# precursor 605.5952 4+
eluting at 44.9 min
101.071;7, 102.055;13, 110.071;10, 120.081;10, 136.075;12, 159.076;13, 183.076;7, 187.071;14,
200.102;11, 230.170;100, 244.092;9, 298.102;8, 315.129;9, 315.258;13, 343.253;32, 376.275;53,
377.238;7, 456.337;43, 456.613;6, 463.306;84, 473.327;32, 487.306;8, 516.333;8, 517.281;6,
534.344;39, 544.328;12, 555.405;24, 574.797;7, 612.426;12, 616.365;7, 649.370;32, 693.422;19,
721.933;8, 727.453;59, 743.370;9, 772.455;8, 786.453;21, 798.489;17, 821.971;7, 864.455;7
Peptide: (tmt)-IIVGDATEK(tmt)GEAQDASK(tmt)
Assignment confidence: very strong, 99%
Modified residues: a TMT 6/10/11-plex tag on the N-terminus, a TMT 6/10/11-plex tag on K9 and a TMT 6/10/11-plex tag on K17
Formula: C96[13C]12H182N23[15N]3O35
Calculated mass: 2418.3575 Da
Precursor mass error: -2.4 ppm
Intensity explained: 83%
Bonds covered: 14 of 16
Protein: Splicing factor 45 (Rbm17, Q8JZX4)
Protein's organism: Mus musculus
Neutral mass: 2418.352 Da
Peak assignments: y1 at 376.275, y2 at 463.306, y3 at 534.344, y4 at 649.370, b1 at 343.253, b2 at 456.337, b3 at 555.405, b4 at 612.426, b5 at 727.453, b6 at 798.489, b9^2 at 693.422, b10^2 at 721.933, b11^2 at 786.453, b12^2 at 821.971, y3-H2O at 516.333, a1 at 315.258, int AS at 159.076, int DA at 187.071, int AQ at 200.102, int QD at 244.092, int AQD at 315.129, int EK(tmt) at 487.306, int EK(tmt)G at 544.328, Imm-Q at 101.071, Imm-E at 102.055, intact tag at 230.170

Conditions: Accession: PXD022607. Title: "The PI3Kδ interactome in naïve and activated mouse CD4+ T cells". Biological source: Mus musculus. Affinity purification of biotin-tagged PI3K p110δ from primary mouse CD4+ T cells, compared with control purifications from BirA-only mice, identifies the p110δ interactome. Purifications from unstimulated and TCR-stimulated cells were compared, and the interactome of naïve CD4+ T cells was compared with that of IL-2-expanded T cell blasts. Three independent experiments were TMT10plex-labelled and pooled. The sample: material: CD4+ T cell blasts; extract: streptavidin affinity purification; mixed: p110δ-AviTag vs control pull-down, unstimulated vs TCR-stimulated. Enzyme used for proteolysis: trypsin. The measurements used Q Exactive Plus as the mass spectrometer and HCD for fragmentation.